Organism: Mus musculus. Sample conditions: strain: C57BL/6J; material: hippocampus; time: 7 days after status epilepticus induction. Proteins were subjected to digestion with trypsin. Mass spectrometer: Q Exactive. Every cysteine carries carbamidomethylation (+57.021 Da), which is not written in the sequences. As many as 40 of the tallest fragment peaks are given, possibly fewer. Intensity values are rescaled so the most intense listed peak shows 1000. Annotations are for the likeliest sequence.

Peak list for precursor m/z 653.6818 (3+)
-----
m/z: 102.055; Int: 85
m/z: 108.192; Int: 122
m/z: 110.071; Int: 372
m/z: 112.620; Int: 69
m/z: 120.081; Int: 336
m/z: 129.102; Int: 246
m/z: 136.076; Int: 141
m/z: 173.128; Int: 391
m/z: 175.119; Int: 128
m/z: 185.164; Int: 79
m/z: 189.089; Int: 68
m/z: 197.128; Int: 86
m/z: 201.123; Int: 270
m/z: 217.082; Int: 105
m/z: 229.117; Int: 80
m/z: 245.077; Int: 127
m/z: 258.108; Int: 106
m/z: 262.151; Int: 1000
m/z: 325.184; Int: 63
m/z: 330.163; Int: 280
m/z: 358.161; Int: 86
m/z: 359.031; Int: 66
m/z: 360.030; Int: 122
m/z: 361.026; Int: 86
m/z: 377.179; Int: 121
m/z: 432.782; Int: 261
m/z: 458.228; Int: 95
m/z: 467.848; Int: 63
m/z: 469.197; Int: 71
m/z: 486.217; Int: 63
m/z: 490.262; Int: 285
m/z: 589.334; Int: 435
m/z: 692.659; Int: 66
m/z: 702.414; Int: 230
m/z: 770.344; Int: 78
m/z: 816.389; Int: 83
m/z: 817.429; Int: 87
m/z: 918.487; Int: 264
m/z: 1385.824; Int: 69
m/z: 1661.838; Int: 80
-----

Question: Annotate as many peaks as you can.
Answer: {"102.055": "imm E", "173.128": "a2", "175.119": "y1", "189.089": "int TD-CO", "201.123": "b2", "217.082": "int TD", "229.117": "int LD", "245.077": "int DE", "258.108": "int EQ", "262.151": "y2", "330.163": "b3", "358.161": "int LDE", "377.179": "y3", "458.228": "b4", "486.217": "int EQLD", "490.262": "y4", "589.334": "y5", "702.414": "y6", "918.487": "y8"}

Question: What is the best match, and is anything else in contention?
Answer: SLEQLDELITDLVIDSR (99%)